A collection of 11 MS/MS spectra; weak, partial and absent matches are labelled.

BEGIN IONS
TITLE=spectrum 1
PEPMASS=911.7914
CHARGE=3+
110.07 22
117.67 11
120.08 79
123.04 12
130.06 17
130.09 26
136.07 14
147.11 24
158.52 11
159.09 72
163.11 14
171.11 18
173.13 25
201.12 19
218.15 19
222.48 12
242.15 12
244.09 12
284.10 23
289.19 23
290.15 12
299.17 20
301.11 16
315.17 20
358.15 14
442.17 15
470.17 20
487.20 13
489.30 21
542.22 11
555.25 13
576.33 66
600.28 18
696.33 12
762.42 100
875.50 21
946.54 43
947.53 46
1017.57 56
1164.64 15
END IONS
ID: WNGEIIGQGGPTNDQFAAIWSSLAAK picked at isotope +2 (fairly high)
Fragment annotation: 147.11 [y1], 218.15 [y2], 289.19 [y3], 489.30 [y5], 576.33 [y6], 762.42 [y7], 875.50 [y8], 946.54 [y9], 1017.57 [y10], 1164.64 [y11], 358.15 [b3], 487.20 [b4], 600.28 [b5], 130.09 [y1-17], 201.12 [y2-17], 284.10 [b2-17], 470.17 [b4-17], 696.33 [b6-17], 171.11 [internal IG], 244.09 [internal DQ], 290.15 [internal FAA], 299.17 [internal IGQ], 120.08 [immonium F], 159.09 [immonium W], 947.53 [y9 M+1]

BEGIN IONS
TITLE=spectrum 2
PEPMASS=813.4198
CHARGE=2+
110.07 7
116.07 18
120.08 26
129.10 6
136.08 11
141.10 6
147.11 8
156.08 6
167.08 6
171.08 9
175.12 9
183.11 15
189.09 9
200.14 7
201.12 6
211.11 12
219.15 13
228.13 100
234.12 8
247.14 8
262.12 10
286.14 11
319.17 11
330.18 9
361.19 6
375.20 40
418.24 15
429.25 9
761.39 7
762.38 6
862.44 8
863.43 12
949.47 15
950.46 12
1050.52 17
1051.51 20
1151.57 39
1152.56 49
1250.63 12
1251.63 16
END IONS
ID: LNFVTTSTQTNVGSR picked at isotope +1 (high)
Fragment annotation: 175.12 [y1], 319.17 [y3], 418.24 [y4], 761.39 [y7], 862.44 [y8], 949.47 [y9], 1050.52 [y10], 1151.57 [y11], 1250.63 [y12], 228.13 [b2], 375.20 [b3], 211.11 [b2-17], 200.14 [a2], 171.08 [internal TS-18], 183.11 [internal VT-18], 189.09 [internal TS], 201.12 [internal VT], 219.15 [internal FV-28], 234.12 [internal NF-28], 247.14 [internal FV], 262.12 [internal NF], 361.19 [internal NFV], 120.08 [immonium F], 1251.63 [y12 M+1]

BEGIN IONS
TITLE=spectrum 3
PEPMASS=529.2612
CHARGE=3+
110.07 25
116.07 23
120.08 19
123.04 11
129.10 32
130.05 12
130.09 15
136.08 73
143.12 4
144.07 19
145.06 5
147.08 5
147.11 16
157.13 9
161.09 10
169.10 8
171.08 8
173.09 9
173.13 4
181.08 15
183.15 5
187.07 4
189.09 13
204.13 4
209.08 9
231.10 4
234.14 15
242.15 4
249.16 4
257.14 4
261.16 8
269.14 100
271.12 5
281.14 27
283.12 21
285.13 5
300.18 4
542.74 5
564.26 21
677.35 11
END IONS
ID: LASSGSELYLGGTDSK picked at isotope +1 (fairly high)
Fragment annotation: 147.11 [y1], 234.14 [y2], 564.26 [y6], 677.35 [y7], 129.10 [y1-18], 130.09 [y1-17], 157.13 [a2], 136.08 [immonium Y]

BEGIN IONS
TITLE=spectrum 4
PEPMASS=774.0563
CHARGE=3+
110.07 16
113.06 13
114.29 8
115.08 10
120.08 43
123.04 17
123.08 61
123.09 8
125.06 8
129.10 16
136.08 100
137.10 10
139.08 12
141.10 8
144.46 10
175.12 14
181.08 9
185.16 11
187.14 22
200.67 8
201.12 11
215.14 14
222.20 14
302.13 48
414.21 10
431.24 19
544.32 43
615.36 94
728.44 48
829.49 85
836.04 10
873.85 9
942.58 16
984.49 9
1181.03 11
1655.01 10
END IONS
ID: SDVFYDTLGESYITIALNAAR picked at isotope +1 (fairly high)
Fragment annotation: 175.12 [y1], 431.24 [y4], 544.32 [y5], 615.36 [y6], 728.44 [y7], 829.49 [y8], 942.58 [y9], 302.13 [b3], 414.21 [y4-17], 187.14 [internal TL-28], 215.14 [internal TL], 120.08 [immonium F], 136.08 [immonium Y]

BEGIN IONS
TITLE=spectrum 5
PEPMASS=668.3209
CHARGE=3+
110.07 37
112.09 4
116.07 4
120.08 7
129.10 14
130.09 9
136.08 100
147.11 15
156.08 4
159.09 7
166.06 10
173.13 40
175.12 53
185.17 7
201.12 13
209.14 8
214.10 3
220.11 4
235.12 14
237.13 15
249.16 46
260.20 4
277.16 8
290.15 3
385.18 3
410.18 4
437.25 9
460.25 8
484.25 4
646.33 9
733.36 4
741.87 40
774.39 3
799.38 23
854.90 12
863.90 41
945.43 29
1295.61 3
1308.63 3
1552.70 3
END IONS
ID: IYEDGLTVSTQQWAVDR + a sodium ion in place of a proton (+21.982 Da) (site open) (fairly high)
Fragment annotation: 175.12 [y1], 290.15 [y2], 460.25 [y4], 646.33 [y5], 774.39 [y6], 799.38 [y14(2+)], 863.90 [y15(2+)], 945.43 [y16(2+)], 277.16 [b2], 854.90 [y15-18(2+)], 249.16 [a2], 173.13 [internal TV-28], 201.12 [internal TV], 112.09 [immonium R-17], 136.08 [immonium Y], 159.09 [immonium W]

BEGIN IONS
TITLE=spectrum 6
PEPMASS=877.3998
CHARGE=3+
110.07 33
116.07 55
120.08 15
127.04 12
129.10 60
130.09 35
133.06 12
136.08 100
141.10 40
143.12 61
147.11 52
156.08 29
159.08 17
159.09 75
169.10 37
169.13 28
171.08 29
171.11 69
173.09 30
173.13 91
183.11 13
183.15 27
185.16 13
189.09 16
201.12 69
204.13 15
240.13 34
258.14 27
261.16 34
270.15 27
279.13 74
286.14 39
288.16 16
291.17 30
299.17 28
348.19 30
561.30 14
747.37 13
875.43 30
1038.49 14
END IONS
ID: QVALSTDSGNTWSQDYGAADNVSGGK picked at isotope +2 (medium); alternatively QVALSTDSGN(+0.98)TWSQDYGAADNVSGGK picked at isotope +1 (very low); alternatively QVALSTDSGNTWSQ(+0.98)DYGAADNVSGGK picked at isotope +1 (very low)
Fragment annotation (top candidate): 147.11 [y1], 204.13 [y2], 261.16 [y3], 348.19 [y4], 561.30 [y6], 747.37 [y8], 875.43 [y10], 1038.49 [y11], 299.17 [b3], 129.10 [y1-18], 130.09 [y1-17], 136.08 [immonium Y], 159.09 [immonium W]

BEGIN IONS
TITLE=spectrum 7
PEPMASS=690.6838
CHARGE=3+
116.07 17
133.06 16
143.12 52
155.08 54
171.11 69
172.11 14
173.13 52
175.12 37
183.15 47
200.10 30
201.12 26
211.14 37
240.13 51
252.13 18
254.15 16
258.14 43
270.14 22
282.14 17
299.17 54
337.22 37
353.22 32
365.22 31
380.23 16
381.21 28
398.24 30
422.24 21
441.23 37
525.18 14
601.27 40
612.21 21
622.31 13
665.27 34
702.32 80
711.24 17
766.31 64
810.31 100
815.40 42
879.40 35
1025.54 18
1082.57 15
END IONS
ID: QAVVVN(+0.98)GGTPGPLITGNM(+15.99)GDR (fairly high)
Fragment annotation: 175.12 [y1], 665.27 [y6], 766.31 [y7], 879.40 [y8], 622.31 [y12(2+)], 200.10 [b2], 299.17 [b3], 398.24 [b4], 601.27 [y6-64], 702.32 [y7-64], 815.40 [y8-64], 1025.54 [y10-64], 1082.57 [y11-64], 282.14 [b3-17], 380.23 [b4-18], 381.21 [b4-17], 172.11 [a2], 252.13 [internal PGP], 365.22 [internal PGPL]

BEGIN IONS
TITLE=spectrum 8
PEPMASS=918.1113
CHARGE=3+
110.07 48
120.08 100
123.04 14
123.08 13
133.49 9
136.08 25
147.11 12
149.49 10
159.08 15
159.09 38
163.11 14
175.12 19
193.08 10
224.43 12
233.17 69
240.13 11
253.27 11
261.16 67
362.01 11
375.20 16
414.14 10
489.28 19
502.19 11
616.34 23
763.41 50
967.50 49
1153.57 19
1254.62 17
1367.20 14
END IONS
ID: FLLDPYSGIQGM(+15.99)SATGEGFFGALAER picked at isotope +2 (fairly high)
Fragment annotation: 175.12 [y1], 375.20 [y3], 616.34 [y6], 763.41 [y7], 967.50 [y9], 1153.57 [y11], 1254.62 [y12], 261.16 [b2], 233.17 [a2], 159.08 [internal SA], 120.08 [immonium F], 136.08 [immonium Y]

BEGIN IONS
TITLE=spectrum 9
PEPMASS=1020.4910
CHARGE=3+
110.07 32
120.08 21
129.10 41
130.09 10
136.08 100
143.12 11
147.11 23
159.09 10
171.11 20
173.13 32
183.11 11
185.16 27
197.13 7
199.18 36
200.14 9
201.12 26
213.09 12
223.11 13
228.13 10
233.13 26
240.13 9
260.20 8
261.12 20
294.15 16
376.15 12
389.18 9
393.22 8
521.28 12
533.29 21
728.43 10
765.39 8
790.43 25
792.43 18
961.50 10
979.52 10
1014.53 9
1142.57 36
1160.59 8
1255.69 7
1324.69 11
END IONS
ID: GVLSAAEHTLYISYSN(+0.98)GAGPYDGTLGAVM(+15.99)K (fairly high)
Fragment annotation: 147.11 [y1], 294.15 [y2], 393.22 [y3], 521.28 [y5], 792.43 [y8], 765.39 [b8], 979.52 [b10], 1142.57 [b11], 1255.69 [b12], 130.09 [y1-17], 728.43 [y8-64], 1160.59 [y12-64], 961.50 [b10-18], 1324.69 [b13-18], 129.10 [a2], 143.12 [internal LG-28], 171.11 [internal LG], 173.13 [internal LS-28], 183.11 [internal LS-18], 201.12 [internal LS], 228.13 [internal GAV], 233.13 [internal PY-28], 261.12 [internal PY], 376.15 [internal PYD], 389.18 [internal AGPY], 110.07 [immonium H], 136.08 [immonium Y]

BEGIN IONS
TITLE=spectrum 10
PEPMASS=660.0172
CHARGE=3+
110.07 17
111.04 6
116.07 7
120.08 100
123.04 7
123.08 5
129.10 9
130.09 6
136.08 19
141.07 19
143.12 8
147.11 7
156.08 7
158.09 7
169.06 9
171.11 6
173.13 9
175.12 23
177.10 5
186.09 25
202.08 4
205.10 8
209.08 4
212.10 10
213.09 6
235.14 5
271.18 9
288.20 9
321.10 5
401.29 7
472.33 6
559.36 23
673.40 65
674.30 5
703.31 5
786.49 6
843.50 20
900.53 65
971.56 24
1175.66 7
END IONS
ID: ANPN(+0.98)FGTVGFAGGINSAILR picked at isotope +1 (medium); alternatively ANPNFGTVGFAGGINSAILR picked at isotope +2 (very low)
Fragment annotation (top candidate): 175.12 [y1], 288.20 [y2], 401.29 [y3], 472.33 [y4], 559.36 [y5], 673.40 [y6], 786.49 [y7], 843.50 [y8], 900.53 [y9], 971.56 [y10], 1175.66 [y12], 186.09 [b2], 703.31 [b7], 271.18 [y2-17], 169.06 [b2-17], 158.09 [a2], 143.12 [internal GI-28], 171.11 [internal GI], 177.10 [internal FG-28], 202.08 [internal NS], 205.10 [internal FG], 212.10 [internal NP], 213.09 [internal PN(+0.98)], 120.08 [immonium F]

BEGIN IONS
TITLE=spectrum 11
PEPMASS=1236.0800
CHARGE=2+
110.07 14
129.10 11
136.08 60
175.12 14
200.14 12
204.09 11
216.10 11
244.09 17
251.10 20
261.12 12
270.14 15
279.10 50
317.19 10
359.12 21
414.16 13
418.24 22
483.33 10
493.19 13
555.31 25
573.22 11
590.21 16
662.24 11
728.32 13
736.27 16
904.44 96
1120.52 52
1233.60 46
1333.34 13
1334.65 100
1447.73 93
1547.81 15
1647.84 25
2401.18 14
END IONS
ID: YDVDNESTVITLTDWYHTAAR picked at isotope +1 (high)
Fragment annotation: 175.12 [y1], 317.19 [y3], 418.24 [y4], 555.31 [y5], 904.44 [y7], 1120.52 [y9], 1233.60 [y10], 1334.65 [y11], 1447.73 [y12], 1647.84 [y14], 279.10 [b2], 493.19 [b4], 736.27 [b6], 590.21 [b5-17], 251.10 [a2], 216.10 [internal NE-28], 244.09 [internal NE], 359.12 [internal DNE], 110.07 [immonium H], 136.08 [immonium Y]

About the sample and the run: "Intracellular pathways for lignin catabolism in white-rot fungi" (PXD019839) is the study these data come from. Organisms in this study: Trametes versicolor and Gelatoporia subvermispora. The study asks whether white-rot fungi (Trametes versicolor and Gelatoporia subvermispora) take up lignin-derived aromatic compounds and route them into central carbon metabolism through intracellular catabolic pathways. Multi-omics, including proteomics of fungal cultures likely grown on poplar, was used. Proteolysis was carried out with trypsin. The mass spectrometer used for acquisition was Q Exactive.